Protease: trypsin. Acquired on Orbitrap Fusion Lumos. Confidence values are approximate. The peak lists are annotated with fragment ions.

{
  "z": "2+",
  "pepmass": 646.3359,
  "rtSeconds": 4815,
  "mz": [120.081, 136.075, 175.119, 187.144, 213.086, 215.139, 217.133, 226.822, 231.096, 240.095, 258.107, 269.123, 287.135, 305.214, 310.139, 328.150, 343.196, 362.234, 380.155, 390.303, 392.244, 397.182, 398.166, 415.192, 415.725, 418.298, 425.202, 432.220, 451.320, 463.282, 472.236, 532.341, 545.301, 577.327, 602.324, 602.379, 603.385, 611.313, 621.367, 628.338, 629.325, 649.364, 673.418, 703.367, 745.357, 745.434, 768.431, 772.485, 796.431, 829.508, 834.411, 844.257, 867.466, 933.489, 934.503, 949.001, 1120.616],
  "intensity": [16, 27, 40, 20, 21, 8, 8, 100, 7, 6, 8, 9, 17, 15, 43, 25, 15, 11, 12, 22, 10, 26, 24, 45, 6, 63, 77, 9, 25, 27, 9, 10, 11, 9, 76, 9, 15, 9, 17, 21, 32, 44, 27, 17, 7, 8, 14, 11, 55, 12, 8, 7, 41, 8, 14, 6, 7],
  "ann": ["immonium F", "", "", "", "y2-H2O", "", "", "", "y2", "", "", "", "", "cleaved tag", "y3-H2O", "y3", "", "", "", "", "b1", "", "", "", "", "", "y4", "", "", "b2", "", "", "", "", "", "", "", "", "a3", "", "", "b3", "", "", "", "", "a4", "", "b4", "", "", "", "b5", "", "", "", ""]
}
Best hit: [+304.2071]-SAWFAPPDP [0.99]
Formula: C56[13C]7H87N11[15N]2O16
Theoretical neutral mass: 1290.6569 Da
Precursor error: +0.2 ppm
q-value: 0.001
Residues whose order the peaks leave open: D8-P9